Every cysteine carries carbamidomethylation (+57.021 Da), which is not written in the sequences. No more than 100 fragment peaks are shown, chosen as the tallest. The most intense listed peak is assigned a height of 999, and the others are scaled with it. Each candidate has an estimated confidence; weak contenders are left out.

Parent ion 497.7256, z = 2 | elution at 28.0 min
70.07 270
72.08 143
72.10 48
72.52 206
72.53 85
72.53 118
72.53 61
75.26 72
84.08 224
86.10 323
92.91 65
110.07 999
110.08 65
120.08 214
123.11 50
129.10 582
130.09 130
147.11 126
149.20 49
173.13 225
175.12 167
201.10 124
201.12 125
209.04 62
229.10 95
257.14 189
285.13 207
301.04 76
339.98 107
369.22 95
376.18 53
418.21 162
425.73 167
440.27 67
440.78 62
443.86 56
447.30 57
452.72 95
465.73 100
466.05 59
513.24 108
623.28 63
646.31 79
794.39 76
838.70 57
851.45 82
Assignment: HFLDM(ox)GMK (confidence 55%); else HFLDMGM(ox)K (confidence 35%)
Fragment ions, assuming the first: 110.07 = immonium H, 129.10 = y1-H2O, 86.10 = immonium L/I, 84.08 = immonium K-NH3, 120.08 = immonium F, 285.13 = b2, 257.14 = a2, 418.21 = y4-CH4SO, 130.09 = y1-NH3, 147.11 = y1, 513.24 = b4, 465.73 = parent-CH4SO++

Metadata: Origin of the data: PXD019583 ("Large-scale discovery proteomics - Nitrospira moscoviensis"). Sample organism: Nitrospira moscoviensis. Recorded for this sample: run type: fraction series; strain: M-1; genome: NZ_CP011801.1; material: cells; medium: NOB mineral salts medium with nitrite; setting: membrane bioreactor, steady state; extract: soluble protein fraction, high pH reversed-phase fractionated; fraction: high pH fraction 6. Protease for the digest: trypsin. The data come from Q Exactive.